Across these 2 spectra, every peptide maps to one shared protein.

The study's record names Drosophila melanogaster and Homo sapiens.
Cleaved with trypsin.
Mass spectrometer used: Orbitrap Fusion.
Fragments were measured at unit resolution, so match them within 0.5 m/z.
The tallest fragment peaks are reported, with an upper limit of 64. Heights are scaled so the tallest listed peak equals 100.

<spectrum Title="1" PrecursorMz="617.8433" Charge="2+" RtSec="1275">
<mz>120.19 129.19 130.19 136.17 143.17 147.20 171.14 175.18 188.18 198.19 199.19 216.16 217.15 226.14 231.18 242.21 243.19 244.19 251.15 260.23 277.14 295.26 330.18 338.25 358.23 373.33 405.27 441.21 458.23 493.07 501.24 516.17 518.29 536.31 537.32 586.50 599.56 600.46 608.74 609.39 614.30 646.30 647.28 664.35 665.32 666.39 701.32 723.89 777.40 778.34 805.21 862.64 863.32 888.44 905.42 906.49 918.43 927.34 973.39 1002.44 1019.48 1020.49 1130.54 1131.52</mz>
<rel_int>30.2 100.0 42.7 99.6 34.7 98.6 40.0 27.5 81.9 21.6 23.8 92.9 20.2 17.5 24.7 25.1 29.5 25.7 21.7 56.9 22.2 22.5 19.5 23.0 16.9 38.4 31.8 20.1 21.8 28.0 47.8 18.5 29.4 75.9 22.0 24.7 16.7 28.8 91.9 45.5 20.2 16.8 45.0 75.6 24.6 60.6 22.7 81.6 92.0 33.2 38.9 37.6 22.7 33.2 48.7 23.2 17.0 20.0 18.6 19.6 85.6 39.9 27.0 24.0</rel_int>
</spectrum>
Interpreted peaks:
- 147.20: y1 +K
- 260.23: y2 +I
- 373.33: y3 +L
- 536.31: y4 +Y
- 664.35: y5 +Q
- 777.40: y6 +L
- 905.42: y7 +Q
- 1019.48: y8 +N
- 216.16: b2 +NT
- 330.18: b3 +N
- 458.23: b4 +Q
- 129.19: y1-H2O
- 242.21: y2-H2O
- 243.19: y2-NH3
- 518.29: y4-H2O
- 198.19: b2-H2O
- 199.19: b2-NH3
- 441.21: b4-NH3
- 188.18: a2
- 608.74: precursor-H2O++
- 136.17: imm(Y)
- 537.32: y4 isotope
- 665.32: y5 isotope
- 778.34: y6 isotope
- 906.49: y7 isotope
- 1020.49: y8 isotope
Best match: NTNQLQYLIK
Reliability: 99%

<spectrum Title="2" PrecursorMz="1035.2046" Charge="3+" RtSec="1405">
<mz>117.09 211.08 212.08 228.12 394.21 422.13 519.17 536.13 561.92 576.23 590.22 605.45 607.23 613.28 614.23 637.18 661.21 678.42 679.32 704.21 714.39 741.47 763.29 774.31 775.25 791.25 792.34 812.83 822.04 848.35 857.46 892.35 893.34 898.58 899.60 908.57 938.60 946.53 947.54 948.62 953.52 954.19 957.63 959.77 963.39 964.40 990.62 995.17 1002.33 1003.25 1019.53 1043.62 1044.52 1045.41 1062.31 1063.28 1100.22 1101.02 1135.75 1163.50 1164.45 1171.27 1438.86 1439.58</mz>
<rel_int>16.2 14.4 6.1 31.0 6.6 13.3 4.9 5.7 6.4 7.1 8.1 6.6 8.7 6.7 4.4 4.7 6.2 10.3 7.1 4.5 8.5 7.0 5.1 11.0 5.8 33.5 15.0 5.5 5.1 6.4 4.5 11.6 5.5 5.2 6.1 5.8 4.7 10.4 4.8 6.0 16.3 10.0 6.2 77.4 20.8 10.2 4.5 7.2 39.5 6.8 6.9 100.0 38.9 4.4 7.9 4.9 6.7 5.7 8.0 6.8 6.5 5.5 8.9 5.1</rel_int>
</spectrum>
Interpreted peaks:
- 576.23: y6
- 704.21: y7 +Q
- 791.25: y8 +S
- 892.35: y9 +T
- 963.39: y10 +A
- 1163.50: y12 +TV
- 946.53: y20++
- 995.17: y21++ +P
- 1043.62: y22++ +P
- 1100.22: y23++ +L
- 1135.75: y24++ +A
- 1171.27: y25++ +A
- 1438.86: y31++
- 959.77: y31+++
- 1002.33: y32+++ +Q
- 228.12: b2 +VQ
- 536.13: b6
- 763.29: b8 +IN
- 774.31: y8-NH3
- 953.52: y31-H2O+++
- 211.08: b2-NH3
- 422.13: b5-NH3
- 519.17: b6-NH3
- 775.25: y8-NH3 isotope
- 893.34: y9 isotope
- 964.40: y10 isotope
Best match: VQPGGPINAALPPHSFAGGTATVATSQSSGGIR
Reliability: 99%

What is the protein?
Homeotic protein female sterile (fs(1)h, P13709, Drosophila melanogaster).